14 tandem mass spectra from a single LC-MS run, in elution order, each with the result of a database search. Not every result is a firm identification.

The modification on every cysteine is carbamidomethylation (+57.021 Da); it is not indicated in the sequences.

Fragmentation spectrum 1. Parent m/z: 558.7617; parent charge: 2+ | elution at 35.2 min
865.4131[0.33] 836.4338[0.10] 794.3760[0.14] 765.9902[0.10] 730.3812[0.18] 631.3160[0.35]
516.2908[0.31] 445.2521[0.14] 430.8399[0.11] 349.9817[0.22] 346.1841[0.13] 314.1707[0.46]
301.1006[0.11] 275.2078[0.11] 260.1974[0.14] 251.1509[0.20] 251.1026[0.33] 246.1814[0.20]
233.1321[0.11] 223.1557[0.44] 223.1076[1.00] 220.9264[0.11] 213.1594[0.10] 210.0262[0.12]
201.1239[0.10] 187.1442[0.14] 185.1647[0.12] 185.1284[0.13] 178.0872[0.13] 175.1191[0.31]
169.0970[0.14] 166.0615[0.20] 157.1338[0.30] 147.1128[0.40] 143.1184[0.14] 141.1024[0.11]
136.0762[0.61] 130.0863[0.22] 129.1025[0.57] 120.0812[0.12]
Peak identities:
136.0762: imm Y
175.1191: y1
223.1076: a2
251.1026: b2
346.1841: y3
445.2521: y4
516.2908: y5
631.3160: y6
794.3760: y7
865.4131: y8
Call: SYAYDAVGNR isolated at M+1 (0.99)
Formula: C48H70N14O17; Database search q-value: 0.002

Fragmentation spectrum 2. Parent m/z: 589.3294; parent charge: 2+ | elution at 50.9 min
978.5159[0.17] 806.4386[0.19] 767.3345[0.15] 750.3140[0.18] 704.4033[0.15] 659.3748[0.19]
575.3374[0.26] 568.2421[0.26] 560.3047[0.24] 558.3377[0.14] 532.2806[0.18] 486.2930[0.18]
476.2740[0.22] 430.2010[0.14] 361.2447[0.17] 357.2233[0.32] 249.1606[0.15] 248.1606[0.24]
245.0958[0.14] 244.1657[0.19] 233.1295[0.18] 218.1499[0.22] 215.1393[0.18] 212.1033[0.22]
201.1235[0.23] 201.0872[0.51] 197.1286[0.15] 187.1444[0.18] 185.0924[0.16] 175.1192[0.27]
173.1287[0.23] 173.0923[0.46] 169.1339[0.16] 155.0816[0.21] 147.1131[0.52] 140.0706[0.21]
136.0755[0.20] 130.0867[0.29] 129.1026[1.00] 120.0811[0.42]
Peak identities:
129.1026: y1-H2O
130.0867: y1-NH3
147.1131: y1
212.1033: b2-H2O
248.1606: y2
361.2447: y3
476.2740: y4
575.3374: y5
Call: QTASTIVDLTK isolated at M+1 (0.99)
Formula: C50H89N13O19; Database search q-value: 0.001

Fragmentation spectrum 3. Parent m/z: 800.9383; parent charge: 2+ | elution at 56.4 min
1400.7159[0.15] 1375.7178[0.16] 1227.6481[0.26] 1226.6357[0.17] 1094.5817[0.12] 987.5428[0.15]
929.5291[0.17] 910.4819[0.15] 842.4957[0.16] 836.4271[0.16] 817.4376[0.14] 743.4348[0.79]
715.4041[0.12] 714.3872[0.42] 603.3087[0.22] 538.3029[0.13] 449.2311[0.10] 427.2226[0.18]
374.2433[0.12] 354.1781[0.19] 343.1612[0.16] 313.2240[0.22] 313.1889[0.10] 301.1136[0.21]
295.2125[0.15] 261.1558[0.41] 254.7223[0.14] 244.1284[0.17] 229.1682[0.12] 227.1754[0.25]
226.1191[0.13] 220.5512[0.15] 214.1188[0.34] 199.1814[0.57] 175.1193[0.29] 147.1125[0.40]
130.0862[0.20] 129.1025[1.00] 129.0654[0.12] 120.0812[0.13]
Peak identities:
129.1025: y1-H2O
130.0862: y1-NH3
147.1125: y1
244.1284: y2-NH3
261.1558: y2
295.2125: b3-H2O
301.1136: int NDA
313.2240: b3
343.1612: int LND
374.2433: y3
603.3087: y5
817.4376: y7
987.5428: y9
1094.5817: b11-NH3
1226.6357: b12
1227.6481: b12 13C
1400.7159: y13
Call: KALNDAGLTINDINK isolated at M+1 (0.99)
Formula: C68H118N20O24; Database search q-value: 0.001

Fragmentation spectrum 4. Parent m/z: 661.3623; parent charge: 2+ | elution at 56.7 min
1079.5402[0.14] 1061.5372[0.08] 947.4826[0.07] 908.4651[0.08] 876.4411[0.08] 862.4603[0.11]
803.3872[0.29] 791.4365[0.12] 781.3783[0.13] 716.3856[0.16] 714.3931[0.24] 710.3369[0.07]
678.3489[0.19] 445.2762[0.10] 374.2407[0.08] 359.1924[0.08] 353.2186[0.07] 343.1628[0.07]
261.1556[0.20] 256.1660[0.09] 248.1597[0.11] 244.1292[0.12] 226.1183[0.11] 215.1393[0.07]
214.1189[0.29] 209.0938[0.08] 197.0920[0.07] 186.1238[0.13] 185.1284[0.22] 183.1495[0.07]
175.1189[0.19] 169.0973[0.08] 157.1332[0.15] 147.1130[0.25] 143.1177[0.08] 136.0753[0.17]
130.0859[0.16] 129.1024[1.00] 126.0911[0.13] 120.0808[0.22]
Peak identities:
120.0808: imm F
129.1024: y1-H2O
130.0859: y1-NH3
147.1130: y1
244.1292: y2-NH3
261.1556: y2
343.1628: int AAEA
353.2186: b3-H2O
374.2407: y3
445.2762: y4
716.3856: y7
876.4411: b8
947.4826: b9
1061.5372: y10-H2O
1079.5402: y10
Call: KLEFSAAEALNK isolated at M+1 (0.99)
Formula: C59H97N15O19; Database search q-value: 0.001

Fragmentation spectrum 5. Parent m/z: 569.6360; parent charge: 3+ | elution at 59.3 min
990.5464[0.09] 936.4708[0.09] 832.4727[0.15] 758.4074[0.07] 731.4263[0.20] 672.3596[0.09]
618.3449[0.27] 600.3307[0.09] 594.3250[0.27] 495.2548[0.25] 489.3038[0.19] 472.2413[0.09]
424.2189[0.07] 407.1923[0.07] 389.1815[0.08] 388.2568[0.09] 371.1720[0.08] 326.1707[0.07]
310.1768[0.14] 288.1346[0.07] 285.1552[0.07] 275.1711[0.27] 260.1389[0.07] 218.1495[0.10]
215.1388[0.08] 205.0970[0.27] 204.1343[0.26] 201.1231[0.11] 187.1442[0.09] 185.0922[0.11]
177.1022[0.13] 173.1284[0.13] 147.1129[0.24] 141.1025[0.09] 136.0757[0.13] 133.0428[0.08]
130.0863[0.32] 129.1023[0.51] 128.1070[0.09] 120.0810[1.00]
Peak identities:
129.1023: y1-H2O
130.0863: y1-NH3
136.0757: imm Y
147.1129: y1
173.1284: a2
201.1231: b2
285.1552: int VAN
310.1768: y2
407.1923: y3-NH3
424.2189: y3
472.2413: b9²⁺
495.2548: y4
594.3250: y5
672.3596: b6
936.4708: y9
Call: VTVKEDVN(deam)GGLVANYK (0.95)
Formula: C75H123N19O26; Precursor error: -1.5 ppm; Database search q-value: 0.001

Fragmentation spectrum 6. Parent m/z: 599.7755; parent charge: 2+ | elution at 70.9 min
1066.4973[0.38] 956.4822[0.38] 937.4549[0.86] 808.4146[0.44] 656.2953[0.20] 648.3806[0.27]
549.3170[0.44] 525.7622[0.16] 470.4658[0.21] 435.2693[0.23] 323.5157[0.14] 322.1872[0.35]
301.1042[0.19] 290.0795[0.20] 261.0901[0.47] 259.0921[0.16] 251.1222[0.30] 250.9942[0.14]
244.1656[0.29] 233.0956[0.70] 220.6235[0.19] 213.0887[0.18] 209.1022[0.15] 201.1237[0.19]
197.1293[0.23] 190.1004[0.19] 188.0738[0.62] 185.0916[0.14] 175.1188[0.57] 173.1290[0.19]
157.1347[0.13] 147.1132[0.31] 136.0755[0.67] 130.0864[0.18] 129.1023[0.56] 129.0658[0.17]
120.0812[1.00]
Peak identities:
120.0812: imm F
175.1188: y1
233.0956: a2
259.0921: int EE
261.0901: b2
290.0795: int EC
322.1872: y2
435.2693: y3
549.3170: y4
648.3806: y5
808.4146: y6
937.4549: y7
1066.4973: y8
Call: MEECVNLFR isolated at M+1 (0.99)
Formula: C50H80N14O16S2; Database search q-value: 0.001

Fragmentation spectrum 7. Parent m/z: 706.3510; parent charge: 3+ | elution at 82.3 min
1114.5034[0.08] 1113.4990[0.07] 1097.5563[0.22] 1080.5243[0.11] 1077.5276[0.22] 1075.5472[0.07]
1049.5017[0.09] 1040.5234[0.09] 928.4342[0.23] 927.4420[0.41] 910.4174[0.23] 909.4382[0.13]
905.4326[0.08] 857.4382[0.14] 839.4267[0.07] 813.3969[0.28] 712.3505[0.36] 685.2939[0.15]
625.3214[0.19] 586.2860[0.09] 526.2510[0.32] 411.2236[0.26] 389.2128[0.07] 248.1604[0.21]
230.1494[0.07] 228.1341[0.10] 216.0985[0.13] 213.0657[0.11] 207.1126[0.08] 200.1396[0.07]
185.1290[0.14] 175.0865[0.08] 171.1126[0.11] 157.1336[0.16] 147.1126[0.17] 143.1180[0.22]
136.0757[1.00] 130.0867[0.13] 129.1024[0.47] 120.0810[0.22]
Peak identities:
129.1024: y1-H2O
130.0867: y1-NH3
136.0757: imm Y
143.1180: int GL-CO
147.1126: y1
171.1126: int GL
200.1396: a2
216.0985: int NT
228.1341: b2
230.1494: y2-H2O
248.1604: y2
411.2236: y3
526.2510: y4
586.2860: b5
625.3214: y5
712.3505: y6
813.3969: y7
839.4267: b8-H2O
857.4382: b8
909.4382: y8-H2O
910.4174: y8-NH3
927.4420: y8
1040.5234: y9
1077.5276: b10
1080.5243: y10-NH3
1097.5563: y10
Call: INDKN(deam)LSAYGLNTSVDYTK (0.90) or IN(deam)DKNLSAYGLNTSVDYTK (0.05)
Same sequence; the site is what is uncertain.
Formula: C92H145N23O34; Precursor error: -0.6 ppm

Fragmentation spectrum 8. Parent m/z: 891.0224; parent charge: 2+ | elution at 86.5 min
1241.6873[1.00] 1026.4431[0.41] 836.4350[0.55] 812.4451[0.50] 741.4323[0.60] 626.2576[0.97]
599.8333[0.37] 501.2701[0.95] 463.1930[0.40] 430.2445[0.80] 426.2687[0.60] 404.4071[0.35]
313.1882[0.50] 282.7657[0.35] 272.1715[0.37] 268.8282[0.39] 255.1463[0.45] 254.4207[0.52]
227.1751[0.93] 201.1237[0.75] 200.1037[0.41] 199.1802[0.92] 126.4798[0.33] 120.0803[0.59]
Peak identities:
120.0803: imm F
199.1802: a2
227.1751: b2
313.1882: int IAQ
426.2687: b4
430.2445: int PFGK
501.2701: y5
812.4451: y8
1241.6873: y12
Call: LIAQLPFGKPTIPAGEK isolated at M+1 (0.90)
Formula: C84H138N20O22; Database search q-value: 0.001

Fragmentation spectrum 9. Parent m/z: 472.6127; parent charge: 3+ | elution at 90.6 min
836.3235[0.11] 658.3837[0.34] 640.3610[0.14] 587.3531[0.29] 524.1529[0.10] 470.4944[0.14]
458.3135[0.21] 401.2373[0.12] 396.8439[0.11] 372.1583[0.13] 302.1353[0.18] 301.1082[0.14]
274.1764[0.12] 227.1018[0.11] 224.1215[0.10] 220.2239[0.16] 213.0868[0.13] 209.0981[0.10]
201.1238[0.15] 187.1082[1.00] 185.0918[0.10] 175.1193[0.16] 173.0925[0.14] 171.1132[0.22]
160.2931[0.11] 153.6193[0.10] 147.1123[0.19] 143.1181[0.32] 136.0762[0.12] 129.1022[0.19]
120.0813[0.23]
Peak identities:
175.1193: y1
201.1238: b3²⁺
401.2373: b3
458.3135: y4
587.3531: y5
640.3610: b6-H2O
658.3837: y6
Call: RLMLGSVAEGLIR isolated at M+1 (0.90)
Formula: C61H111N19O17S; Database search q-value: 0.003

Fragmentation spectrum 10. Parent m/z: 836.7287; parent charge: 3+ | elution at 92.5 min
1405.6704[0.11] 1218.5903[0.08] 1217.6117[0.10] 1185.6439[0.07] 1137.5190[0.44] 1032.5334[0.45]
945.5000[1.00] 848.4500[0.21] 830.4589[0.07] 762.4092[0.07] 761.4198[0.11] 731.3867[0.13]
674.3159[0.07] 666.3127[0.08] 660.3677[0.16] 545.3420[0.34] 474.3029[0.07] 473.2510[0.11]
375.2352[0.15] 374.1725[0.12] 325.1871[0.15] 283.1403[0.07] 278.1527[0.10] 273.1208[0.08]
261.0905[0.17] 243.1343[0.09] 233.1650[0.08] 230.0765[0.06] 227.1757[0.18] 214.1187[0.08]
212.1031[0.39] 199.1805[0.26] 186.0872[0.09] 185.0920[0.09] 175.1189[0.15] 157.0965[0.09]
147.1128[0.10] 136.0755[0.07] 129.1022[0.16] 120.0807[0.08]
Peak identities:
157.0965: int SP-CO
175.1189: y1
185.0920: int SP
186.0872: int GQ
199.1805: a2
227.1757: b2
243.1343: int LE
273.1208: int GQS
375.2352: y3
473.2510: y9²⁺
474.3029: y4
545.3420: y5
660.3677: y6
666.3127: y13-NH3²⁺
674.3159: b6
761.4198: y7
848.4500: y8
945.5000: y9
1032.5334: y10
1217.6117: y12
1405.6704: y14
Call: ILESACGPCIGMGQSPSTDAVSLR isolated at M+2 (0.99)
Formula: C102H172N30O37S3; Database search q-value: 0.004

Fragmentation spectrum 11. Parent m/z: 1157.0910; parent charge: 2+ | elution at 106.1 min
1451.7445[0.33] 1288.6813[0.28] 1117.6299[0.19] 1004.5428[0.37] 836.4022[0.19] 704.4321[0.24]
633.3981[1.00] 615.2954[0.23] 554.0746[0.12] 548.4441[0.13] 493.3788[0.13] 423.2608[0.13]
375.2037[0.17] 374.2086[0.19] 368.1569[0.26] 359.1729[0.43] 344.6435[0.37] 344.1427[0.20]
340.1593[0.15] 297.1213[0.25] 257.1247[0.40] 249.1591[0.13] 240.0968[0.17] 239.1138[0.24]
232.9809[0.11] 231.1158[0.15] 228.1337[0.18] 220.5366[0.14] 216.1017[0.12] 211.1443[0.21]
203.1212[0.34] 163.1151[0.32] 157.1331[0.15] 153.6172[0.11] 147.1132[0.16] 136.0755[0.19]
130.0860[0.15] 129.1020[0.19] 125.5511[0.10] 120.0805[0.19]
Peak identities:
120.0805: imm F
129.1020: y1-H2O
130.0860: y1-NH3
136.0755: imm Y
147.1132: y1
203.1212: a2
211.1443: int PL
228.1337: int VQ
231.1158: b2
257.1247: int QQ
359.1729: b3
374.2086: int PLY
375.2037: int GAFV
423.2608: y3
615.2954: b6
633.3981: y5
704.4321: y6
1004.5428: y9
1117.6299: y10
1288.6813: y12
1451.7445: y13
Call: MVQQGAFVYGNIGNEAPLYIK isolated at M+1 (0.99)
Formula: C106H162N26O30S; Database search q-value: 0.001

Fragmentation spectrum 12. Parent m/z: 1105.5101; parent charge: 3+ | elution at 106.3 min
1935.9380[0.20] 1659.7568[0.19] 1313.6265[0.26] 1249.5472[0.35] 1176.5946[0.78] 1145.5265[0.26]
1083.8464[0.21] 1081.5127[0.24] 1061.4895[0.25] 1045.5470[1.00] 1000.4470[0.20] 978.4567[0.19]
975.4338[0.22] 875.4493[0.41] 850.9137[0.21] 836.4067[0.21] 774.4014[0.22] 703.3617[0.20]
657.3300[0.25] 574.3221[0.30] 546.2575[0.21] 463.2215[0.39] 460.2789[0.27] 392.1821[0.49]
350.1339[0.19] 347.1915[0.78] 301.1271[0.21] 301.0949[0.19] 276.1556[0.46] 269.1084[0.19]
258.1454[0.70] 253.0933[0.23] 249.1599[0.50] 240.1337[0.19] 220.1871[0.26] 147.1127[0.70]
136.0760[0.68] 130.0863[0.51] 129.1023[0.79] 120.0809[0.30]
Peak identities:
120.0809: imm F
129.1023: y1-H2O
130.0863: y1-NH3
136.0760: imm Y
147.1127: y1
249.1599: a2
253.0933: int HD
258.1454: y2-H2O
269.1084: int HM
276.1556: y2
301.1271: int YH
347.1915: y3
350.1339: int YDA
392.1821: b3
460.2789: y4
463.2215: b4
546.2575: b5-CH4SO
574.3221: y5
657.3300: y12²⁺
703.3617: y6
774.4014: y7
875.4493: y8
975.4338: b8
1000.4470: b17²⁺
1045.5470: y10
1145.5265: b10
1176.5946: y11
1313.6265: y12
Call: IYDAM(ox)LHDGLIDSFN(deam)NYHMGITAENIAEK isolated at M+2 (0.45) or IYDAM(ox)LHDGLIDSFNN(deam)YHMGITAENIAEK isolated at M+2 (0.40)

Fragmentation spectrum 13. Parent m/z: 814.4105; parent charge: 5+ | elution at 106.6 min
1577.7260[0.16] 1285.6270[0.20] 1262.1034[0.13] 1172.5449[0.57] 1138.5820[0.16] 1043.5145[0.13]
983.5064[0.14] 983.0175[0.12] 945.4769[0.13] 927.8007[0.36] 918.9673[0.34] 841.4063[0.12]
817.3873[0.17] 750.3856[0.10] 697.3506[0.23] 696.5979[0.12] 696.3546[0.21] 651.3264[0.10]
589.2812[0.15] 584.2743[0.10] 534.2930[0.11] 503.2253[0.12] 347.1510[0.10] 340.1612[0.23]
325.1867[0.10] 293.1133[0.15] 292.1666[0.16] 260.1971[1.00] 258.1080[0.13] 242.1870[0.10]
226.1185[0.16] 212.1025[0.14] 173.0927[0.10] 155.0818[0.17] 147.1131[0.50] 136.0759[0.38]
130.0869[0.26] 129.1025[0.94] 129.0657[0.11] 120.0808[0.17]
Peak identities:
120.0808: imm F
129.1025: y1-H2O
130.0869: y1-NH3
136.0759: imm Y
147.1131: y1
155.0818: int PG
173.0927: int TA
212.1025: int PGG
226.1185: int PQ
242.1870: y2-H2O
258.1080: b3-H2O
260.1971: y2
292.1666: int YK
293.1133: int YE
325.1867: int PQV
340.1612: int PGGQ
347.1510: b4
503.2253: int PGGQY
534.2930: int EIYK
584.2743: int YKYE
589.2812: b6
651.3264: y5
918.9673: y16²⁺
927.8007: y25³⁺
983.0175: y17²⁺
1043.5145: b9
1172.5449: b10
1285.6270: b11
Call: SSTAEIYKYEIPGGQYSNLKPQVESFGLGDRFEDIK isolated at M+2 (0.85)
Formula: C183H277N45O60; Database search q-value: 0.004

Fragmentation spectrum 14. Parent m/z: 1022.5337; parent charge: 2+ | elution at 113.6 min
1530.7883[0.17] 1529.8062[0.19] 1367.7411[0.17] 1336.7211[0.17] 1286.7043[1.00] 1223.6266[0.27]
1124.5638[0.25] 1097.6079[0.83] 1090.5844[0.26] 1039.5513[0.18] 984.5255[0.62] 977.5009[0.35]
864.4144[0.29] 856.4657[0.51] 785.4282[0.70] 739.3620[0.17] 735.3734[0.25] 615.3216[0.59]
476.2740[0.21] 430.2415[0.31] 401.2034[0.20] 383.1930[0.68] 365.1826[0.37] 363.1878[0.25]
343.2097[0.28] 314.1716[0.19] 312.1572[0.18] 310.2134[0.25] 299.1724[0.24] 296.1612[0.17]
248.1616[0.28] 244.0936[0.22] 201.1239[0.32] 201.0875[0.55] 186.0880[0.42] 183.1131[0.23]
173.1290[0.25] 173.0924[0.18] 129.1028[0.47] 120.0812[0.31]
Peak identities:
129.1028: y1-H2O
173.0924: a2
173.1290: int LS-CO
183.1131: int LS-H2O
201.0875: b2
201.1239: int LS
244.0936: int NE
248.1616: y2
296.1612: b3-H2O
310.2134: int PVI
314.1716: b3
363.1878: y3
383.1930: b4-H2O
401.2034: b4
476.2740: y4
735.3734: y6
739.3620: b7-H2O
864.4144: y7
977.5009: y8
1090.5844: y9
1286.7043: y11
Call: EALSLNEPVIIECVIDTK isolated at M+1 (0.95)
Formula: C89H151N21O31S; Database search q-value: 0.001

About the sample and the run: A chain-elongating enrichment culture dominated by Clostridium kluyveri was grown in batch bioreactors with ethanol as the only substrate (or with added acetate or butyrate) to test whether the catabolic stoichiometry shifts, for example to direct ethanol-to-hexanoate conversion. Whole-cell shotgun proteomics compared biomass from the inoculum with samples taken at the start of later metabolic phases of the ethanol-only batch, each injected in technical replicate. Cell pellets lysed by bead beating in TEAB/NaDOC/B-PER, TCA precipitation, reduction, alkylation, trypsin digestion, HLB SPE; nanoLC C18 (EASY-nLC 1200) with Q Exactive Plus Orbitrap, DDA top 10, label-free quantification. The protease used was trypsin. Fragmentation by HCD.